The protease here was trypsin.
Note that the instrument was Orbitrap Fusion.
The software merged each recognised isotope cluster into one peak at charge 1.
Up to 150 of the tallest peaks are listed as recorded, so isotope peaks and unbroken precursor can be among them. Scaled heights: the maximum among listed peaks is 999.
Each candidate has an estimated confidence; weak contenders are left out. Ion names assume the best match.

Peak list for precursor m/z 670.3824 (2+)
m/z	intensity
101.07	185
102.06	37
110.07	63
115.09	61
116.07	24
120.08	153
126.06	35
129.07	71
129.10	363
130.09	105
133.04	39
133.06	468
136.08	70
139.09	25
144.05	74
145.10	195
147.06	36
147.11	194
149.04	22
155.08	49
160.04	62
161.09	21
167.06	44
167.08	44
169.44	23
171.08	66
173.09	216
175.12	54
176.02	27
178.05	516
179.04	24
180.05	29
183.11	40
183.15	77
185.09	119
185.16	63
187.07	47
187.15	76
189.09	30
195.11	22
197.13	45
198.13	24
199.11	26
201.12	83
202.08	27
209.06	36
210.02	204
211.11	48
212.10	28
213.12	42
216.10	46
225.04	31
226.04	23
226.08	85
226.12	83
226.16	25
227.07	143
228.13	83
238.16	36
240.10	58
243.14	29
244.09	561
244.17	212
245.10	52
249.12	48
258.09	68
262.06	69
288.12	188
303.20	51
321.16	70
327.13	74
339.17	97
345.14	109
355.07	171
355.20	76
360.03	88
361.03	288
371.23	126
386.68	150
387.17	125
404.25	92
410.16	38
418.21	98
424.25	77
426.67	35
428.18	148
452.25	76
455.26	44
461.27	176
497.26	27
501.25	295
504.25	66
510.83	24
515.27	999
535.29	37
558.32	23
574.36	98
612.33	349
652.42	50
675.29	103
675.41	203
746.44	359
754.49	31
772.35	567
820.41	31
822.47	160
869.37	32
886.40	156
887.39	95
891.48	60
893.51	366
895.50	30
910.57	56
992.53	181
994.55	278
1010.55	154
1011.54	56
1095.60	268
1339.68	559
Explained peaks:
mz,ion
147.11,y1 +K
244.17,y2 +P
754.49,y7
910.57,y9 +GV
173.09,b2 +TA
288.12,b3 +D
129.10,y1-H2O
130.09,y1-NH3
226.16,y2-H2O
155.08,b2-H2O
145.10,a2
101.07,immonium Q
Proposed sequence: TADAAGVQAVIVPK
Match confidence: good
Competing matches: -
Modifications: none
Molecular formula: C59H102N16O19
Monoisotopic mass: 1338.7507 Da
Error: -0.3 ppm
Backbone bonds with an ion: 6 of 13
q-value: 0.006
Precursor neutral mass: 1338.750 Da